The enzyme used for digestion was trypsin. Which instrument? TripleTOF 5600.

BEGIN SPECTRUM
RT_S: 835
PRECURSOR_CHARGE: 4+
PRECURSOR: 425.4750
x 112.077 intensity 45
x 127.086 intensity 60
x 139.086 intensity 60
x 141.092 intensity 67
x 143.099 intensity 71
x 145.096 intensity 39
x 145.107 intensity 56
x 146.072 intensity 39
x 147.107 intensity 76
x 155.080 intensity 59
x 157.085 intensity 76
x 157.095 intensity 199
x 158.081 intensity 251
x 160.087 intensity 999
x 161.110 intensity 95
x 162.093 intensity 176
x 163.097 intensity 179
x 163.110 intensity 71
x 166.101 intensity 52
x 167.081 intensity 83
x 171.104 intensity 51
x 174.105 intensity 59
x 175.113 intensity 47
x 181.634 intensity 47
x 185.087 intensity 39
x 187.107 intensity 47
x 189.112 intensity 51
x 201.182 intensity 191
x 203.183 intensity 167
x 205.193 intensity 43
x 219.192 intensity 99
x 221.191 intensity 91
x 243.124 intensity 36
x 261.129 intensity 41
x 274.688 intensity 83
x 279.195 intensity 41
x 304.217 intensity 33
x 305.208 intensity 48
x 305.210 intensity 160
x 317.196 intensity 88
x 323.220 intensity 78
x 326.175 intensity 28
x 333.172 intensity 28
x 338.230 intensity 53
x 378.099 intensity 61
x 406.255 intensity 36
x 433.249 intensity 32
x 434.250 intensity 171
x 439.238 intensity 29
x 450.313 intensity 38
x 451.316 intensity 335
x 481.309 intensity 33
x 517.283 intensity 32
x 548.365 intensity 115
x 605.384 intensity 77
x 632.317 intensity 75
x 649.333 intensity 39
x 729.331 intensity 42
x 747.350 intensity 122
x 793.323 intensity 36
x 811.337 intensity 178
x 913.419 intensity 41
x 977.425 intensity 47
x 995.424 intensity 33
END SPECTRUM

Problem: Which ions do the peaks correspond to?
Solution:
451.32,y1 +K[iTRAQ8plex]
548.37,y2 +P
274.69,y2++
605.38,y3 +G
434.25,b1 +[iTRAQ8plex]-E
811.34,b4 +M[Oxidation]DD
995.42,b6 +PS
632.32,b3-CH4SO
793.32,b4-H2O
977.43,b6-H2O
406.26,a1
305.21,tag ion

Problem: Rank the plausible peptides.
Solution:
  [iTRAQ8plex]-EM[Oxidation]DDPSVGPK[iTRAQ8plex] - confident, 99%

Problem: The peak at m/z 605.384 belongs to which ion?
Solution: m/z 605.384 is assigned as y3, that is, the last 3 residues (GPK), charge 1+.